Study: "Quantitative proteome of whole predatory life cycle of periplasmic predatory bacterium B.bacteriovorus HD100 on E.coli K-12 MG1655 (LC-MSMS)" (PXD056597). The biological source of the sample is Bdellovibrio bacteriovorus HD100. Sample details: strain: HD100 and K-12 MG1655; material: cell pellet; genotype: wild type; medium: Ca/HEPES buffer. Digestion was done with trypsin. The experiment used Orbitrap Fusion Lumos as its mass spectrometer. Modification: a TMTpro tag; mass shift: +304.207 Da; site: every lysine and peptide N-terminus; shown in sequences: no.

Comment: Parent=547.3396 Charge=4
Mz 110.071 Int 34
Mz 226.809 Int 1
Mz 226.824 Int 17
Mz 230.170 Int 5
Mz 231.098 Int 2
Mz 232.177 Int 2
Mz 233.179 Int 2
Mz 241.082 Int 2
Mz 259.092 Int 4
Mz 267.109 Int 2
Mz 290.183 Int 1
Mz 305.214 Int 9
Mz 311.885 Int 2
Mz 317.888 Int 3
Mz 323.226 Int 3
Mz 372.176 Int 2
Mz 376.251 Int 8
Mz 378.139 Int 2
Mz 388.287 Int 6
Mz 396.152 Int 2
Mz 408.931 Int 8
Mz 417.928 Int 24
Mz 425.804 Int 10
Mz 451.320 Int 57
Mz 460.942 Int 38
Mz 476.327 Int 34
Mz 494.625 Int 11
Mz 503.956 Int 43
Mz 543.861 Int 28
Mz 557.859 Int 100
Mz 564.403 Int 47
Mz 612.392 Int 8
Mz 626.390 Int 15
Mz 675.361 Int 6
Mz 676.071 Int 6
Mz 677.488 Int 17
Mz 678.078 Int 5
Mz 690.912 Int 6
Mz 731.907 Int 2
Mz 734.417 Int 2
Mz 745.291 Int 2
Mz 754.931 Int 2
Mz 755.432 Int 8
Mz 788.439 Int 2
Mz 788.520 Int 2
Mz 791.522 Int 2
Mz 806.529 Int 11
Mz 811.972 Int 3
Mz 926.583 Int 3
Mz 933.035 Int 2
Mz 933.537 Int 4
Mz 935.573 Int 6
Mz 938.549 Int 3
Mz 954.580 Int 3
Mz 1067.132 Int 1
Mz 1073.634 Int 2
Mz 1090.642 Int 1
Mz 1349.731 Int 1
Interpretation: LKTYHEELLK
How sure: 90%
Next best: LKTYHEELIK (prob. 5%)
Modified residues: only the fixed ones
Molecular formula: C83[13C]21H171N17[15N]6O26
Precursor error: +0.0 ppm
Backbone bonds with an ion: 8 of 9
Organism: Bdellovibrio bacteriovorus
Assignments under the best match:
557.86,b4(2+)
451.32,y1
564.40,y2
503.96,b7(3+)
460.94,b6(3+)
476.33,b3(2+)
110.07,Imm-H
417.93,b5(3+)
677.49,y3
626.39,b5(2+)
806.53,y4
425.80,b2(2+)
305.21,tag ion
755.43,b7(2+)
690.91,b6(2+)
935.57,y5
259.09,internal-EE
811.97,b8(2+)
378.14,internal-HEE-H2O
267.11,internal-HE
241.08,internal-EE-H2O
372.18,internal-EEL
396.15,internal-HEE
788.52,y4-H2O
231.10,internal-EE-CO